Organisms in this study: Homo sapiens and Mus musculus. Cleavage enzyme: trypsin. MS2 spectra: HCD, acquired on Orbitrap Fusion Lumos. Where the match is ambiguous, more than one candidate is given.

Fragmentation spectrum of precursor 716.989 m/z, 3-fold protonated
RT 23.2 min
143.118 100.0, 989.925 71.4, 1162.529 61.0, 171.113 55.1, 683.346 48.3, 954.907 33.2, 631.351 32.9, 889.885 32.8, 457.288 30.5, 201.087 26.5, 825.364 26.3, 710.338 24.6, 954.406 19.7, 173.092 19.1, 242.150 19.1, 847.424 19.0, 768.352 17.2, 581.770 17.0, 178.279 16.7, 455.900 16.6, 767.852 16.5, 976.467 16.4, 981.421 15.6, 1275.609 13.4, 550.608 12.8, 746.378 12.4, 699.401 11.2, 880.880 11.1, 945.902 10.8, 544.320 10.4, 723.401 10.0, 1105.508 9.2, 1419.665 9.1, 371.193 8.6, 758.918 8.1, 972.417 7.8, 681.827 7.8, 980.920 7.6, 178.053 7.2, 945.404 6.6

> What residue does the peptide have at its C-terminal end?
K, lysine.

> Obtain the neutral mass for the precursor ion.
2147.945 Da, the result of (m/z minus 1.00728) times 3.

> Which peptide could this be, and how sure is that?
- AVAEEDN(+0.98)GSIGEETDSSPGRK | 99%

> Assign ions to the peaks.
a2 = 143.118, y19^2 = 989.925, y11 = 1162.529, b2 = 171.113, y18^2 13C = 954.907, y6 = 631.351, y17^2 = 889.885, y4 = 457.288, int AE = 201.087, y16^2 = 825.364, y14^2 = 710.338, y18^2 = 954.406, int AE-CO = 173.092, b3 = 242.150, y8 = 847.424, y15^2 13C = 768.352, y11^2 = 581.770, y15^2 = 767.852, y9 = 976.467, y19-H2O^2 13C = 981.421, y12 = 1275.609, y7 = 746.378, y17-H2O^2 = 880.880, y18-NH3^2 = 945.902, y5 = 544.320, y10 = 1105.508, y14 = 1419.665, b4 = 371.193, y13^2 = 681.827, y19-H2O^2 = 980.920, y18-H2O^2 = 945.404

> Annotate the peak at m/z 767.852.
Assignment for m/z 767.852: y15^2, i.e. the last 15 residues (NGSIGEETDSSPGRK), charge 2+.

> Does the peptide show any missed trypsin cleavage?
It contains 1, located after R20.

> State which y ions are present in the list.
y4, y5, y6, y7, y8, y9, y10, y11, y12, y13, y14, y15, y16, y17, y18 and y19.